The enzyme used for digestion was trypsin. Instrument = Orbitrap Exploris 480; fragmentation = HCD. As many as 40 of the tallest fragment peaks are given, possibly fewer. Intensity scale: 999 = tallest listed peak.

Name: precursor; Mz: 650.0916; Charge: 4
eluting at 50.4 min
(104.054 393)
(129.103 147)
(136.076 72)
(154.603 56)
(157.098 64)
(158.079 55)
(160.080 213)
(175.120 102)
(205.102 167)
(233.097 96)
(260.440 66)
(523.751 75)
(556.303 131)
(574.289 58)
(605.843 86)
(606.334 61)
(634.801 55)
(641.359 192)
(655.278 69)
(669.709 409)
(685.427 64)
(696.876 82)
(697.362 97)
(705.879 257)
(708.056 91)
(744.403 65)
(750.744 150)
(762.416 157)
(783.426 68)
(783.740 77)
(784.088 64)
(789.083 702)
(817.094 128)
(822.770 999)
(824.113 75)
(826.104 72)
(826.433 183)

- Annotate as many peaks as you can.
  {"104.054": "imm M", "175.120": "y1", "205.102": "a2", "233.097": "b2", "556.303": "y9^2", "605.843": "y10^2", "641.359": "y11^2", "669.709": "y17^3", "696.876": "y12-18^2", "697.362": "y12-17^2", "705.879": "y12^2", "708.056": "y18^3", "750.744": "y19^3", "762.416": "y13^2", "783.426": "y6", "789.083": "y20^3", "822.770": "y21^3"}

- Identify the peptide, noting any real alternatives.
  MTDQDIRDVIEAVQTVVEHSRR
Estimated confidence: probable

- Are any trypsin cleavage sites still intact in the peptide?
  Number missed: 2, directly after R7 and R21.

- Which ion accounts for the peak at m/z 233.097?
  It is b2 at m/z 233.097: the first 2 residues (MT), charge 1+.

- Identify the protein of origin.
  DegT/DnrJ/EryC1/StrS aminotransferase family (DEACI_0248, A0A8S0WDW4), residues 366 to 387.

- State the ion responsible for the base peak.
  mz=822.770; ion=y21^3; description=the last 21 residues (TDQDIRDVIEAVQTVVEHSRR), charge 3+